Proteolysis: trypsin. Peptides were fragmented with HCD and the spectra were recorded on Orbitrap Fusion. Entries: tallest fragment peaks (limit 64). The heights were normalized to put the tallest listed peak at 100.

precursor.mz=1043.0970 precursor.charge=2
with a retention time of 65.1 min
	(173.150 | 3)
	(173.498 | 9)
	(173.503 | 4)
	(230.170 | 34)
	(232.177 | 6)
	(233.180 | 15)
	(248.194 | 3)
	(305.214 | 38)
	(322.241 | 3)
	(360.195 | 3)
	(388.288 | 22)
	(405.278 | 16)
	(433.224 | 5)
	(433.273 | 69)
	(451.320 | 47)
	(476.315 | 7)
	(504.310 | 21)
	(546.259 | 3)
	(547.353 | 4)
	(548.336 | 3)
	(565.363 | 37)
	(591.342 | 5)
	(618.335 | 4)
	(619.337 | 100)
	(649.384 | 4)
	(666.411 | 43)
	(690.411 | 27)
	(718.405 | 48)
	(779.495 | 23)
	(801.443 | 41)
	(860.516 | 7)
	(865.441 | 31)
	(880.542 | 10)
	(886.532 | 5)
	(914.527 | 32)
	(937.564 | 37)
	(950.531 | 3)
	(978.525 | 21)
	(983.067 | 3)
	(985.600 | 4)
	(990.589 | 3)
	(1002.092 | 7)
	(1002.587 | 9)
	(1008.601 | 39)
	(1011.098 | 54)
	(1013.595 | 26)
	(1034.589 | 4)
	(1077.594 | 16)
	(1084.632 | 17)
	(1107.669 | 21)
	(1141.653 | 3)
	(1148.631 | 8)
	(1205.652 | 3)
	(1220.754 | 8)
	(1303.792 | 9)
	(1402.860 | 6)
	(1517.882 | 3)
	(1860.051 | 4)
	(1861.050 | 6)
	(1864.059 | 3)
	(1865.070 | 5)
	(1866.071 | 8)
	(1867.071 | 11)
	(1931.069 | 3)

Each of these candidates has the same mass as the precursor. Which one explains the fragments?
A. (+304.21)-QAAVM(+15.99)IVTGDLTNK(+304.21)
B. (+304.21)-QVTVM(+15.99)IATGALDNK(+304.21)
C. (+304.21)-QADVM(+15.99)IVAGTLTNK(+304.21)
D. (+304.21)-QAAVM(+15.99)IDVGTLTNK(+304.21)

Option C. Matched b and y ion counts: 6 for A, 3 for B, 18 for C and 10 for D.

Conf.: 0.99
Explained peaks: 619.337 [b3] | 433.273 [b1] | 1011.098 [prec-CH4SO++] | 718.405 [b4] | 451.320 [y1] | 666.411 [y3] | 801.443 [b5-CH4SO] | 1008.601 [y7] | 305.214 [tag ion] | 565.363 [y2] | 937.564 [y6] | 914.527 [b6-CH4SO] | 865.441 [b5] | 690.411 [a4] | 1013.595 [b7-CH4SO] | 779.495 [y4] | 504.310 [b2] | 978.525 [b6] | 1107.669 [y8] | 1084.632 [b8-CH4SO] | 405.278 [a1] | 1077.594 [b7] | 880.542 [y5] | 1303.792 [y10-CH4SO] | 1148.631 [b8] | 1220.754 [y9] | 476.315 [a2] | 1402.860 [y11-CH4SO] | 591.342 [a3] | 547.353 [y2-H2O] | 649.384 [y3-NH3] | 1034.589 [prec-NH3++] | 950.531 [a6] | 1517.882 [y12-CH4SO] | 548.336 [y2-NH3] | 360.195 [internal VM(+15.99)I] | 1141.653 [b9-CH4SO] | 1205.652 [b9] | 990.589 [y7-H2O]